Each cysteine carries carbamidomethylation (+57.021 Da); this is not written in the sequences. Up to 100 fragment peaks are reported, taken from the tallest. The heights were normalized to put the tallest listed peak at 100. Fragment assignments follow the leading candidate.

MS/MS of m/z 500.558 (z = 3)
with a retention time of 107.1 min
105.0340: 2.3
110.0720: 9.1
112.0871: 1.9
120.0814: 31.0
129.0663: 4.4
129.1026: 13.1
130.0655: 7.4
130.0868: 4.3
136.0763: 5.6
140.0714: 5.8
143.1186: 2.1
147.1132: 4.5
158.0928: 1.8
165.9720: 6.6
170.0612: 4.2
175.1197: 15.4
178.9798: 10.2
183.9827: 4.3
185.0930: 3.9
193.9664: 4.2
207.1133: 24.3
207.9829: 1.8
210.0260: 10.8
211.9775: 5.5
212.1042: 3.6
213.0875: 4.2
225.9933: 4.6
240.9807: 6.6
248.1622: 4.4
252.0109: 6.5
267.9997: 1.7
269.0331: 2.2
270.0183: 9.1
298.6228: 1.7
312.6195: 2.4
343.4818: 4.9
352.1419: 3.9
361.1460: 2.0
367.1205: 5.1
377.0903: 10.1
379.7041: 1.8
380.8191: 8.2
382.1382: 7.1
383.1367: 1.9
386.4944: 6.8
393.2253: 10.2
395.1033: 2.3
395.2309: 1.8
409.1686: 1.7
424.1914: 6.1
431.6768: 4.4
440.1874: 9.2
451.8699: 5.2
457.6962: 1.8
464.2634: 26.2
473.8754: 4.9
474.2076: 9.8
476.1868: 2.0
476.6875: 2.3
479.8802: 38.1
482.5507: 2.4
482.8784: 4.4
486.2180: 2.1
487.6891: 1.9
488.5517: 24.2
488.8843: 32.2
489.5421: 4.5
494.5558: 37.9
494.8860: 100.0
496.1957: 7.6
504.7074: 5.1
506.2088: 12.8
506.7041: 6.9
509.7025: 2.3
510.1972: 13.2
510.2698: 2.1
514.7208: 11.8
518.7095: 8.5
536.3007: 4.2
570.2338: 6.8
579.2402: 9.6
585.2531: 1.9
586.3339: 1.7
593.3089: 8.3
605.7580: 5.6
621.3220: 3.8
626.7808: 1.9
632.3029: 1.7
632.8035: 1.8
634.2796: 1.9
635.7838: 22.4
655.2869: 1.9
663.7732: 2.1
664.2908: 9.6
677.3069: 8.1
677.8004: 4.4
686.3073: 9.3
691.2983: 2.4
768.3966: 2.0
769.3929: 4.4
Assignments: none
Suggested sequence: no confident match
Neutral mass: 1498.652 Da

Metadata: The protease here was trypsin. The mass spectrometer used for acquisition was Q Exactive.